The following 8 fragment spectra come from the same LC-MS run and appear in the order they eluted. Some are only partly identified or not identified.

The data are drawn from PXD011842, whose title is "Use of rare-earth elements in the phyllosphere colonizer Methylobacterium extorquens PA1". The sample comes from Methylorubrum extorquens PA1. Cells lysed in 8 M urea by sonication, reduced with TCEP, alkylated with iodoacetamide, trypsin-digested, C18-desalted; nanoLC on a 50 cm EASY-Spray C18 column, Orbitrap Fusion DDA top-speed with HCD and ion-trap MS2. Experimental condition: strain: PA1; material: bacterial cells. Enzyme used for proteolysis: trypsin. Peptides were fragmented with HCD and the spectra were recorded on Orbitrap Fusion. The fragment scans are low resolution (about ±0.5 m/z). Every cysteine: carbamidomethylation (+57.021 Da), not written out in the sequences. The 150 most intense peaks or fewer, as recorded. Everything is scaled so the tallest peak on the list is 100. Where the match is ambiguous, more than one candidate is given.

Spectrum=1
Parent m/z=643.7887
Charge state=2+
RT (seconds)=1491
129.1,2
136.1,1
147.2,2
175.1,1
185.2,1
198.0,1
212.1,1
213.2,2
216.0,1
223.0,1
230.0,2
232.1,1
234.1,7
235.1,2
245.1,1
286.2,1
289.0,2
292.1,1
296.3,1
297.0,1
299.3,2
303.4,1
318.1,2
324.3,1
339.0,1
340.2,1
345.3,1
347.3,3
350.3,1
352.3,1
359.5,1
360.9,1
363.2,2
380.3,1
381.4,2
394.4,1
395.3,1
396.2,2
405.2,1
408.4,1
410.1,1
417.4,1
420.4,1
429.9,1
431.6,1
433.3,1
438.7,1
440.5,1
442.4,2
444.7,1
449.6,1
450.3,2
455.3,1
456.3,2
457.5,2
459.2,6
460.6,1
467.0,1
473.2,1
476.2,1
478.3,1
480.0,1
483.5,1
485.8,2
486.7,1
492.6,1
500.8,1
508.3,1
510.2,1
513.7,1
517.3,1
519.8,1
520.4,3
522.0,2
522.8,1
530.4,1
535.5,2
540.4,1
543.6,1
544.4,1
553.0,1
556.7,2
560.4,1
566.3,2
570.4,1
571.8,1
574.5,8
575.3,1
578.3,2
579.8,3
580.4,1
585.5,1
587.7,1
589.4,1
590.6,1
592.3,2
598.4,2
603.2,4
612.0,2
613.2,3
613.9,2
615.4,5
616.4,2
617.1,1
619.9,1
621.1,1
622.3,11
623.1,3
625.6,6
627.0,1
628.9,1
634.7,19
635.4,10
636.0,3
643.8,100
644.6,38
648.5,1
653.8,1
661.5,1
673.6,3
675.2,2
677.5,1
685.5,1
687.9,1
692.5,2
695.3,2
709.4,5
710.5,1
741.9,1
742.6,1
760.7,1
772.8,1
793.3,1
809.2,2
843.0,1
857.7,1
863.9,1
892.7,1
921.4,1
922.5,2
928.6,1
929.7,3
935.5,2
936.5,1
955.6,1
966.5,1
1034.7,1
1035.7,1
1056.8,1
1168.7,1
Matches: unassigned

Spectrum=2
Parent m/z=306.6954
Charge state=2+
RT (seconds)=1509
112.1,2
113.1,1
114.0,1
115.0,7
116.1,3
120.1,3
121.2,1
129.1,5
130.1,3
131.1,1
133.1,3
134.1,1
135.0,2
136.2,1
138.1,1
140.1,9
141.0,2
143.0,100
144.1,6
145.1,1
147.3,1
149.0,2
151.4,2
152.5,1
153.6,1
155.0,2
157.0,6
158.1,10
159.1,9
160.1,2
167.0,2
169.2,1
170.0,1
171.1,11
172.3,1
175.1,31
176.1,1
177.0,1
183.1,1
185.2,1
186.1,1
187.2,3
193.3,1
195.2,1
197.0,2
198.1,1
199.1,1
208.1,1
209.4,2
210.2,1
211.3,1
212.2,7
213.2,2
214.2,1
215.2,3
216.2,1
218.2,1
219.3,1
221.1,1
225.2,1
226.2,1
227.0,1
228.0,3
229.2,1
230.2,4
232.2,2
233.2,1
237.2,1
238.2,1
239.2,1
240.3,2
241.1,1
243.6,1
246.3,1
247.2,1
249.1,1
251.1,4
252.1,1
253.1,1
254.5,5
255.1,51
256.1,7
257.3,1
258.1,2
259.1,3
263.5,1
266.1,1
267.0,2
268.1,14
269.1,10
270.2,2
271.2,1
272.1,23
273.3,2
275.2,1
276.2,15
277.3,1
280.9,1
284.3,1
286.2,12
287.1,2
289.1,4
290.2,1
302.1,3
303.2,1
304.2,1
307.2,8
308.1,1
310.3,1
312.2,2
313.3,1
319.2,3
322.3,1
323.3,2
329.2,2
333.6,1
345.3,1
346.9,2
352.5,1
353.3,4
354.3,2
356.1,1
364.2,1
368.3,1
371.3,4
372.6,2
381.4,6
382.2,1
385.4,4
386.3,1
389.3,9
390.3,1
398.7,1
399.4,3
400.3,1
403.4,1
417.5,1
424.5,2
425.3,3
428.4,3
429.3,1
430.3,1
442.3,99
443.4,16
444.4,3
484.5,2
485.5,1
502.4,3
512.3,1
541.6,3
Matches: none found

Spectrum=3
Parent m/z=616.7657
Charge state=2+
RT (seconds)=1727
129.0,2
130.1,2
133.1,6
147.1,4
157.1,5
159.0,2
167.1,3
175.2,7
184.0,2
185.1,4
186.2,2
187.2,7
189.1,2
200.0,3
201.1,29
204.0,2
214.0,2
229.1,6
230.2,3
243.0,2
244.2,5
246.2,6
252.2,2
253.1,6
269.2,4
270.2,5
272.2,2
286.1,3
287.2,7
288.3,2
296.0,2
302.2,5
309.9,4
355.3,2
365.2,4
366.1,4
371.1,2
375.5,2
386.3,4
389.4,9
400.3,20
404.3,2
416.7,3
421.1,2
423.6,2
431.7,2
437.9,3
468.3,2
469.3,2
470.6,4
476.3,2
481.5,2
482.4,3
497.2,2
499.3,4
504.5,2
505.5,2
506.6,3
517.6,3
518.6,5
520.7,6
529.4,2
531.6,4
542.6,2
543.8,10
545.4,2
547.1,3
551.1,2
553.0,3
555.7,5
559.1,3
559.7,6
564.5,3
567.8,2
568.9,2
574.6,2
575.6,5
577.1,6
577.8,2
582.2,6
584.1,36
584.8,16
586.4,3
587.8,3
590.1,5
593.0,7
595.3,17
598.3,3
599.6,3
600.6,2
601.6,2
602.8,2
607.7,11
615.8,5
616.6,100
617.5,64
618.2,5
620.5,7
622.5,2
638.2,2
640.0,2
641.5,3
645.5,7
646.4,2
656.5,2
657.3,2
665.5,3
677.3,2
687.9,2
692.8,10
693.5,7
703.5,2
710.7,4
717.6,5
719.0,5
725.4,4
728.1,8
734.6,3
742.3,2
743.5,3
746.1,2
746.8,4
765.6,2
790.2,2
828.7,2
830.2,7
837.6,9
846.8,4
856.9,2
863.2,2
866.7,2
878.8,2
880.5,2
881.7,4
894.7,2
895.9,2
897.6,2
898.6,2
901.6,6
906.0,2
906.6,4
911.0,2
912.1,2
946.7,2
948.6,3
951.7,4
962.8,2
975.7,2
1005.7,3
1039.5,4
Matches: unknown

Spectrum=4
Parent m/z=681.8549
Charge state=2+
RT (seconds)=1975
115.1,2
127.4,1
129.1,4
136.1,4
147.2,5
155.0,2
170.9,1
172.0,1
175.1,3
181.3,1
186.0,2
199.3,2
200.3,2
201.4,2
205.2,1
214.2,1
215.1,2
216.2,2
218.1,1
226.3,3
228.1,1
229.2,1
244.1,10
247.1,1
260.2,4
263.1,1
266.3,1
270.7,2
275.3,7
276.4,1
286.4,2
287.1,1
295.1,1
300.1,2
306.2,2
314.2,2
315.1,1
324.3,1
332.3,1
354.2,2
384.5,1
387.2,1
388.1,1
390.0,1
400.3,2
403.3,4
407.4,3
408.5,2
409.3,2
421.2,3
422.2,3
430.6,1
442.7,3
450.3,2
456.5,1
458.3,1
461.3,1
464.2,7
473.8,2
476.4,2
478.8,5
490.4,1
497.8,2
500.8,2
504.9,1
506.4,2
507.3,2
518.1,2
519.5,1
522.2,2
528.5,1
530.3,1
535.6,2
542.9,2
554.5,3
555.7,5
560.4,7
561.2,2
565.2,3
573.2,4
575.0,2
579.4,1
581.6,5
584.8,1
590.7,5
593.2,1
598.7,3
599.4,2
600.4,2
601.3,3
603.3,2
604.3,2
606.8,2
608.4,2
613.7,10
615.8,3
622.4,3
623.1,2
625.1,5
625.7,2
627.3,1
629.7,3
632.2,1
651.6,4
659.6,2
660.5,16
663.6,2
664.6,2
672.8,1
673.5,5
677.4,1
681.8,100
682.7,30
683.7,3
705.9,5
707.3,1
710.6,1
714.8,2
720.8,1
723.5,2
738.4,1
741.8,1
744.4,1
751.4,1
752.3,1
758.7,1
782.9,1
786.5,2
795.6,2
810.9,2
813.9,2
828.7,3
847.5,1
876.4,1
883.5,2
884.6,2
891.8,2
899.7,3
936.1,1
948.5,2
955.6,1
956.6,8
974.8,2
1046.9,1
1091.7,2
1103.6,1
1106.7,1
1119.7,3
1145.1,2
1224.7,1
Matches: no confident match

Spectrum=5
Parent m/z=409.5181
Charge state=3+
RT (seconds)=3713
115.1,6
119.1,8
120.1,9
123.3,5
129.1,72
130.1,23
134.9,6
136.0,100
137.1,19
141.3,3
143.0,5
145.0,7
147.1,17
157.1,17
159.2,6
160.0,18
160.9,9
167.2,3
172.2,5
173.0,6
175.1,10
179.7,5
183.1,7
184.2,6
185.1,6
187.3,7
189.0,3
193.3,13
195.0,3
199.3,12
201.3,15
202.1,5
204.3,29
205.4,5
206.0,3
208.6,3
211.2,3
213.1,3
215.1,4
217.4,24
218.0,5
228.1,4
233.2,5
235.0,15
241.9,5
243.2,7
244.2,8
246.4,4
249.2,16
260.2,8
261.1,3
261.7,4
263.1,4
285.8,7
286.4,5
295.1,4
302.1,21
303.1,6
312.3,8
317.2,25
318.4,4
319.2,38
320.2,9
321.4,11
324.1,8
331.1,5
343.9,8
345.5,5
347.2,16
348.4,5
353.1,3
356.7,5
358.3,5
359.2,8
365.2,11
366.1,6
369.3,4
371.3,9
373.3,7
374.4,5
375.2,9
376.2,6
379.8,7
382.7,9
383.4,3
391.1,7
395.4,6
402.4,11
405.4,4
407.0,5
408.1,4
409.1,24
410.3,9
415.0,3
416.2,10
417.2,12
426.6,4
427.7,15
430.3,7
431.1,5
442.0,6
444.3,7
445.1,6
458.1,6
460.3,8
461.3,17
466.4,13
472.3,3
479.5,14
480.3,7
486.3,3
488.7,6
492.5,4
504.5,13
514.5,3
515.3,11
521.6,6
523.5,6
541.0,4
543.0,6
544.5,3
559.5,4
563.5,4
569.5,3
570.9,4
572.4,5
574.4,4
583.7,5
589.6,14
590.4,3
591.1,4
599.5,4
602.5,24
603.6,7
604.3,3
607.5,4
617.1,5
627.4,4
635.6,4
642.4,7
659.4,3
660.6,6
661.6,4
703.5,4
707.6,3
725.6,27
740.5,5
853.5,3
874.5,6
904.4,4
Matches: no reliable match

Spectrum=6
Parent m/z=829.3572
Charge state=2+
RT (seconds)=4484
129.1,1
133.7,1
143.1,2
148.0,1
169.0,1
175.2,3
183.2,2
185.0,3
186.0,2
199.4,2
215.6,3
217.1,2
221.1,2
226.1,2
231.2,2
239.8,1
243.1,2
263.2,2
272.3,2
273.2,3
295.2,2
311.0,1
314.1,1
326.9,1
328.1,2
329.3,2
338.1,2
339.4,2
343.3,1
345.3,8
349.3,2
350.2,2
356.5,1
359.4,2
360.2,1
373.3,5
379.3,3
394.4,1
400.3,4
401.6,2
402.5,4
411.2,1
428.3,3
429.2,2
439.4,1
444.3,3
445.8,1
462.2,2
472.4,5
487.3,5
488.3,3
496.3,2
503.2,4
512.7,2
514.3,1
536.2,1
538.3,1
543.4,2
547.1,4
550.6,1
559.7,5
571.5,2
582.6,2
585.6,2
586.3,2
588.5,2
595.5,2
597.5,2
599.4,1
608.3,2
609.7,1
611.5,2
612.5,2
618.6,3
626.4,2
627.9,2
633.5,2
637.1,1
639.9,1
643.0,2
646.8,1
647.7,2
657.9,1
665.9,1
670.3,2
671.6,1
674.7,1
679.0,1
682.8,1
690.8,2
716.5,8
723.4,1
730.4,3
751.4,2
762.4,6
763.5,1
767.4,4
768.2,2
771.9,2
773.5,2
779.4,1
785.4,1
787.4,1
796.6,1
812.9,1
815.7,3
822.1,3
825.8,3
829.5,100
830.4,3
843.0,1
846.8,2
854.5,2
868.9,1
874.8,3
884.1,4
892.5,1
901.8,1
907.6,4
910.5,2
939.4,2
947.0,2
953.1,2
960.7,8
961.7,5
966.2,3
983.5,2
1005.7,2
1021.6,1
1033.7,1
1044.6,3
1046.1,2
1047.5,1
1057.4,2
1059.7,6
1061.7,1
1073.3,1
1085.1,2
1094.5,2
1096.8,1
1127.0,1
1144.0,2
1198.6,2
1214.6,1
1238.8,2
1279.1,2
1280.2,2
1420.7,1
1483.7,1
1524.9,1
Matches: unknown

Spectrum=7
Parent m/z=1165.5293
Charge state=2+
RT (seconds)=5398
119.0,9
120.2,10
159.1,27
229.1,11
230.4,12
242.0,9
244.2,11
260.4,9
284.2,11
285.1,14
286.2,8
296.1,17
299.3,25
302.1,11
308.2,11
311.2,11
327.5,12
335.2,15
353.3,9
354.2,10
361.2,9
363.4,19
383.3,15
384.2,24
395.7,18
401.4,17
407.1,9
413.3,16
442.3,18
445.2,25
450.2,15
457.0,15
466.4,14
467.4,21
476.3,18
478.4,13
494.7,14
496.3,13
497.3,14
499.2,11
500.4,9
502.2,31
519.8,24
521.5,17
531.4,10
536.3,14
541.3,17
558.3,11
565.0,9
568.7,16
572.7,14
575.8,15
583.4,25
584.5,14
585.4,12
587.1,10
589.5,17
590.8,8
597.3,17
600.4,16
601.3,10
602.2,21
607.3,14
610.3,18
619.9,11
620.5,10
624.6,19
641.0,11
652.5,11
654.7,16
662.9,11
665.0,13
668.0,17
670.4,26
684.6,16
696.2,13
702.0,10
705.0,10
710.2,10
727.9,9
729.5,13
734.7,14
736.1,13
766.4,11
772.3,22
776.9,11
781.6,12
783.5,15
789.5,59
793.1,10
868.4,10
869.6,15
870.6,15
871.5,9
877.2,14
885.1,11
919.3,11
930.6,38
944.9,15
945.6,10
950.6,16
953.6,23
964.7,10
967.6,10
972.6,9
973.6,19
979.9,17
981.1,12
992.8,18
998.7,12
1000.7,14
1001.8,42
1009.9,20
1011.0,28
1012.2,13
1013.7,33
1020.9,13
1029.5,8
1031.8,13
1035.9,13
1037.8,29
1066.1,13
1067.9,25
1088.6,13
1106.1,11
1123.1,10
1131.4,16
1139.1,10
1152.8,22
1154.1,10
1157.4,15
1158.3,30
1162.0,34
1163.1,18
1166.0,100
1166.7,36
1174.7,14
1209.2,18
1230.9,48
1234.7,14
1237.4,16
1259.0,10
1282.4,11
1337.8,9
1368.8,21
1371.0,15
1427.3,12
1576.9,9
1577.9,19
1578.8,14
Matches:
  EFWGYAPDEAYAPEELVSEK: weak
Interpreted peaks: 363.4 -> y(3), 930.6 -> y(8), 1001.8 -> y(9), 1576.9 -> y(14), 120.2 -> Imm-F, 159.1 -> Imm-W

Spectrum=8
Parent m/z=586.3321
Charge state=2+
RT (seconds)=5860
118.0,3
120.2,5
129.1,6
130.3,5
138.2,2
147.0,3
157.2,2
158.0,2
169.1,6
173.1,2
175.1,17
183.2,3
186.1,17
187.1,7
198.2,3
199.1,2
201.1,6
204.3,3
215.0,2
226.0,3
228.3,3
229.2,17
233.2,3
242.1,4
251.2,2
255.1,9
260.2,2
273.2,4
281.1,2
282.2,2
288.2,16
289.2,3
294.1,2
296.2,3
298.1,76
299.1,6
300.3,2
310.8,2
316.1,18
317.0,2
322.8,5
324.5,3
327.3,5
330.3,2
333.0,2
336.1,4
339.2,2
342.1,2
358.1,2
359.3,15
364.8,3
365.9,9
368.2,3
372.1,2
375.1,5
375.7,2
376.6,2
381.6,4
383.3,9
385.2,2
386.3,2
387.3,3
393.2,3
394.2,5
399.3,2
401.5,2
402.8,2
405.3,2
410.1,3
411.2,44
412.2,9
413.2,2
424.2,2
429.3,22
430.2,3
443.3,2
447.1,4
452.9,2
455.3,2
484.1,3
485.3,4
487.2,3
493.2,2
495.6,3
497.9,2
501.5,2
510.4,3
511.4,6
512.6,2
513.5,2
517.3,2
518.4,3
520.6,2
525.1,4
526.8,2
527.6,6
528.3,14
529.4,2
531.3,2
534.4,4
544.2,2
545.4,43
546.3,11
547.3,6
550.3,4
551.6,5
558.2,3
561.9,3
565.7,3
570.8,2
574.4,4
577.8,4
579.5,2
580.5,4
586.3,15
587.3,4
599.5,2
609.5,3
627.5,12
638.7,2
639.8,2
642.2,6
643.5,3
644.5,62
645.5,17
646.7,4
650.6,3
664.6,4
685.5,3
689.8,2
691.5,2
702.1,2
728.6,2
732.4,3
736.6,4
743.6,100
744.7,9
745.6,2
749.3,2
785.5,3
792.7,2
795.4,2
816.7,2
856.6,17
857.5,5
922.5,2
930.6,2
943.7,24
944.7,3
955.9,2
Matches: not identified